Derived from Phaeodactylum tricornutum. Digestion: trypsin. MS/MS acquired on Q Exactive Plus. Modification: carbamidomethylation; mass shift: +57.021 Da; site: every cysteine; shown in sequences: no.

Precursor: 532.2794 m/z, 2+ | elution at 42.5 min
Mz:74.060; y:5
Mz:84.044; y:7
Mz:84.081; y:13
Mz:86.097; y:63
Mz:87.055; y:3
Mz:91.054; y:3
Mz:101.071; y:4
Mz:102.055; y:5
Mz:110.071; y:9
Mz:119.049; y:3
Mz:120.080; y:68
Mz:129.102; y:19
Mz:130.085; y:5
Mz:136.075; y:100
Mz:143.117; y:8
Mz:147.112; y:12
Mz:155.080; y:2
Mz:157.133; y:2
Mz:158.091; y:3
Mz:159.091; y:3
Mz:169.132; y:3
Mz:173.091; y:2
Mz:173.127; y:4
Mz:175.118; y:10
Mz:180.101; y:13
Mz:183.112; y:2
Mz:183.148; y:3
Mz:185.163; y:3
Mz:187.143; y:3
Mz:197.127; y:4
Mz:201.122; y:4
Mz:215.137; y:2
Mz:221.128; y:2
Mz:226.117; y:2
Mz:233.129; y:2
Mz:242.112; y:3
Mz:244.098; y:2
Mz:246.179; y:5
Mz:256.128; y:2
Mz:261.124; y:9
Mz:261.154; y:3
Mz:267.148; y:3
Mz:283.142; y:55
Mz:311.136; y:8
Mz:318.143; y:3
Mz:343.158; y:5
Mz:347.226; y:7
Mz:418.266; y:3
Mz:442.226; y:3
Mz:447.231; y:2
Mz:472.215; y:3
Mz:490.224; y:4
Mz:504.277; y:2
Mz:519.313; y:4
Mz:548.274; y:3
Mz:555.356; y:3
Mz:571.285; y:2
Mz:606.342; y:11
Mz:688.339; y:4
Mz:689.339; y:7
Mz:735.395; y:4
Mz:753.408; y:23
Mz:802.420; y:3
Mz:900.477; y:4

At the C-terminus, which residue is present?
Lysine, written K.

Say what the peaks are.
Imm-T at 74.06, Imm-K-NH3 at 84.08, Imm-F at 120.08, y1-H2O at 129.10, y1-NH3 at 130.09, Imm-Y at 136.08, y1 at 147.11, internal-TA-H2O at 155.08, internal-TA at 173.09, y4-NH3^2 at 201.12, y2 at 246.18, a2 at 283.14, b2 at 311.14, y3 at 347.23, y4 at 418.27, y8-NH3^2 at 442.23, y5 at 519.31, y6 at 606.34, y7-H2O at 735.40, y7 at 753.41, y8 at 900.48

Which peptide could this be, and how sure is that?
YFFSTATVK (99%)

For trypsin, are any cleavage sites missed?
Zero missed sites.

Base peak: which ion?
The peak at m/z 136.075 is assigned to Imm-Y, which represents the immonium ion of tyrosine.

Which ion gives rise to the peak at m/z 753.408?
m/z 753.408 is assigned as y7, that is, the last 7 residues (FSTATVK), charge 1+.